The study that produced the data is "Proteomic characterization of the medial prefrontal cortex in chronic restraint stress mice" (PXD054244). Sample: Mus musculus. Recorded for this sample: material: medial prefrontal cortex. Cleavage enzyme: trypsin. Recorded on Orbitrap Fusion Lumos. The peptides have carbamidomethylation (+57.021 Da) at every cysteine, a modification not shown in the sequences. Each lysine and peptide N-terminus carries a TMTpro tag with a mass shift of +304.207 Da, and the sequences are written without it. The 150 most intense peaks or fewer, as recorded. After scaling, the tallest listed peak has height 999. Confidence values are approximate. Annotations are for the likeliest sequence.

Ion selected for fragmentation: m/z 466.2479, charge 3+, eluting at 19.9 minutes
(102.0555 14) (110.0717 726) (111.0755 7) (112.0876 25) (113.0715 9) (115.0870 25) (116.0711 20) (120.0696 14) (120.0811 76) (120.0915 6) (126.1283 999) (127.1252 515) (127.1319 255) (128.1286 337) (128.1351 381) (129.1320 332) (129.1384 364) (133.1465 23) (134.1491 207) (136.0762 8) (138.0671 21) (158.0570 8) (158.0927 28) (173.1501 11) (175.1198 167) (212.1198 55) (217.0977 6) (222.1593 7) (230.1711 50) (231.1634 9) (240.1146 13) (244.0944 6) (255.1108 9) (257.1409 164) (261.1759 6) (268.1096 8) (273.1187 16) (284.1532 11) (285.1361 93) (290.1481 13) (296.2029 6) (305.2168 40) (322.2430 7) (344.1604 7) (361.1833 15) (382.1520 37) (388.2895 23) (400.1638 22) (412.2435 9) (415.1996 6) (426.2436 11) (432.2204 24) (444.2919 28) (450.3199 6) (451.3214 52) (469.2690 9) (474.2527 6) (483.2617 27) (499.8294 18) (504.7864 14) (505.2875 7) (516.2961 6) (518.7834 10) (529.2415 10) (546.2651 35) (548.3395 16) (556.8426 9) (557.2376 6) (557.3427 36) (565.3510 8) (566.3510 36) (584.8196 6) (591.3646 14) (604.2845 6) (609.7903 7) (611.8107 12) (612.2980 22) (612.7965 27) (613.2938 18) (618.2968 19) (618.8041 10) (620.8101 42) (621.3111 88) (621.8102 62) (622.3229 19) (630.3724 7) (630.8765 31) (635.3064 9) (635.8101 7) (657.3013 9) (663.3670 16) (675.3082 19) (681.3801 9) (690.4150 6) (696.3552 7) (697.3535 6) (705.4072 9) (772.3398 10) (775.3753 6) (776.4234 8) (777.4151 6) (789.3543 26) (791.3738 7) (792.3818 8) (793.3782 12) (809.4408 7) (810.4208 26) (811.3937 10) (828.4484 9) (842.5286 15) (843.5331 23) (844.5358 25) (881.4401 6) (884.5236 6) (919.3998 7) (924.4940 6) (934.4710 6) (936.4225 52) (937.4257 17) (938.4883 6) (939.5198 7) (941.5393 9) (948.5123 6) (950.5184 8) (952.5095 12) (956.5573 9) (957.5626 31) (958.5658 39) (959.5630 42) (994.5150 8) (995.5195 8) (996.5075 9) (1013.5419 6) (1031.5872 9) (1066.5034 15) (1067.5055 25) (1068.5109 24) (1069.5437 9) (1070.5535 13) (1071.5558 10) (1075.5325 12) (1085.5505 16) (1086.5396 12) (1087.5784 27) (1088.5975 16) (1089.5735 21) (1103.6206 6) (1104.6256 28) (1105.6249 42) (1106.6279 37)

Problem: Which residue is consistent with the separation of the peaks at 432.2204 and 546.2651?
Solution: Taking the difference yields 114.0447, in agreement with asparagine (N), residue mass 114.0429.

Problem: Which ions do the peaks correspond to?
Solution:
ion	m/z
immonium E	102.0555
immonium R-NH3	112.0876
immonium F	120.0811
reporter ion	126.1283
reporter ion	127.1252
reporter ion	127.1319
reporter ion	128.1286
reporter ion	128.1351
reporter ion	129.1320
reporter ion	129.1384
reporter ion	133.1465
reporter ion	134.1491
y1-NH3	158.0927
y1	175.1198
b1 2+	231.1634
y2-NH3	273.1187
y2	290.1481
whole tag	305.2168
y3-NH3	344.1604
y3	361.1833
y4-NH3	415.1996
b4 2+	426.2436
y4	432.2204
b5-H2O 2+	474.2527
b5 2+	483.2617
b6 2+	518.7834
y5-NH3	529.2415
y5	546.2651
b2-NH3	591.3646
b8 2+	611.8107
y6-H2O	657.3013
y6	675.3082
b3-NH3	705.4072
y7-NH3	772.3398
y7	789.3543
y8-NH3	919.3998
y8	936.4225
y8 13C	937.4257
b7-H2O	1089.5735

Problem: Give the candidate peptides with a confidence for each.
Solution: RFNENAADR (prob. 0.99)

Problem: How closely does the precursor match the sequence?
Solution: Compared with the calculated m/z (466.2466), the error amounts to +2.8 ppm.

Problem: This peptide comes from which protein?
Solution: Zinc finger C2HC domain-containing protein 1A (Zc2hc1a, Q8BJH1), residues 128 to 136.